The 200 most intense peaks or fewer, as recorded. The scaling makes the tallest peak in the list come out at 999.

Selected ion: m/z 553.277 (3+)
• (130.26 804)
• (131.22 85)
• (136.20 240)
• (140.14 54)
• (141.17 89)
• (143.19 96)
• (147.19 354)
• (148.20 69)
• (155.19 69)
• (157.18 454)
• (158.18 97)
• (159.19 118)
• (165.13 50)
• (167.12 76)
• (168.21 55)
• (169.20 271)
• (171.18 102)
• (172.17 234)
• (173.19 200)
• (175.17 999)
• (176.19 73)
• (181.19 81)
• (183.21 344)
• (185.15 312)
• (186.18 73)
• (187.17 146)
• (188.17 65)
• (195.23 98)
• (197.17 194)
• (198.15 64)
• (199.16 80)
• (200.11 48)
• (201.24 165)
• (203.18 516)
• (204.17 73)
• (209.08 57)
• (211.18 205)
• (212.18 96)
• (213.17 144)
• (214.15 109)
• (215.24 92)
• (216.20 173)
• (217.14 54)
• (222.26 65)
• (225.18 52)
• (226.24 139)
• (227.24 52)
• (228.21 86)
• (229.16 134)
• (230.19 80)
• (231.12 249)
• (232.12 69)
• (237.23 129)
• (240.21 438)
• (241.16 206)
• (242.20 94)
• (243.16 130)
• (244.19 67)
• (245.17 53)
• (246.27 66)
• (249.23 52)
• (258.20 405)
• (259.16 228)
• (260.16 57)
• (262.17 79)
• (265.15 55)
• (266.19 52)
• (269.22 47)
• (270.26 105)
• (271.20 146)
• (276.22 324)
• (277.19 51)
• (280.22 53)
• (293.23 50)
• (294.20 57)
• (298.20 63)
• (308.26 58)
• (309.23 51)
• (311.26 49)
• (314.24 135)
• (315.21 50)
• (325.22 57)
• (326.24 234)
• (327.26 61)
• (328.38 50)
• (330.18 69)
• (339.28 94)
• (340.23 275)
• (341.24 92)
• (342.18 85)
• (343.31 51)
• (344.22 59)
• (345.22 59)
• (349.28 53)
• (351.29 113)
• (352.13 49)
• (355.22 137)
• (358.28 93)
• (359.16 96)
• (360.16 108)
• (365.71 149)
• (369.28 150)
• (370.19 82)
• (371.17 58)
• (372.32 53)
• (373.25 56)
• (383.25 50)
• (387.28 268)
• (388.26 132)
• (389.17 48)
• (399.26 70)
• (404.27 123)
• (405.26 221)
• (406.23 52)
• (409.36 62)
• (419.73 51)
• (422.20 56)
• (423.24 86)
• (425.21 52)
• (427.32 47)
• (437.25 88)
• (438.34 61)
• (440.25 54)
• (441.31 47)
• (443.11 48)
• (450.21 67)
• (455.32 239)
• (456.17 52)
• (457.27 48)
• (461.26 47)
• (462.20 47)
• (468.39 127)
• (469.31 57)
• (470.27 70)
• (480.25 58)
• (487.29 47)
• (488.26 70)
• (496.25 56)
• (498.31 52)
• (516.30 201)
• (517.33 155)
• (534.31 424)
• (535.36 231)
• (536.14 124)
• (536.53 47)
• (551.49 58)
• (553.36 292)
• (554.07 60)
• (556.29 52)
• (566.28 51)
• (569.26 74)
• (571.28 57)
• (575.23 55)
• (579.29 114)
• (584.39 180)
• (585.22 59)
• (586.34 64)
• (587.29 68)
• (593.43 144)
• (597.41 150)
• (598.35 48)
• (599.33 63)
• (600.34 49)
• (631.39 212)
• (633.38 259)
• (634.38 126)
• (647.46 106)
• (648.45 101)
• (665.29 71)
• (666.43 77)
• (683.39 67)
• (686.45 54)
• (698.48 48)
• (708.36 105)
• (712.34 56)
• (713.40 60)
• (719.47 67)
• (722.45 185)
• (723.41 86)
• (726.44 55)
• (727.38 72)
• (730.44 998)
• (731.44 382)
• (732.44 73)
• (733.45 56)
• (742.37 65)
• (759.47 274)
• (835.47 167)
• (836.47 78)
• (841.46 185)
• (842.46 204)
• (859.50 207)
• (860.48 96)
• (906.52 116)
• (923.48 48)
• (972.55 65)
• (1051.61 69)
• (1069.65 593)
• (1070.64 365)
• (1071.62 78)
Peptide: TTEEKPIEPVEEEK [99%]
Molecular formula: C71H116N16O29
Intensity explained: 29%
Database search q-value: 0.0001
Species: Apis mellifera
Precursor neutral mass: 1656.809 Da
Ion assignments: 147.19 = y1; 175.17 = a2; 185.15 = b2-H2O; 203.18 = b2; 258.20 = y2-H2O; 276.22 = y2; 314.24 = b3-H2O; 387.28 = y3-H2O; 405.26 = y3; 406.23 = y3 13C; 461.26 = b4; 516.30 = y4-H2O; 534.31 = y4; 633.38 = y5; 634.38 = y5 13C; 686.45 = b6; 730.44 = y6; 731.44 = y6 13C; 859.50 = y7; 860.48 = y7 13C; 972.55 = y8; 1069.65 = y9; 1070.64 = y9 13C

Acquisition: The biological material was derived from Apis mellifera. Sample details: material: hemocytes; extract: cell-surface tryptic shaving peptides. Proteins were cut into peptides with trypsin. The fragmentation method was HCD, and the measurements were made on Orbitrap Exploris 240. Fragment m/z values are accurate only to about 0.5.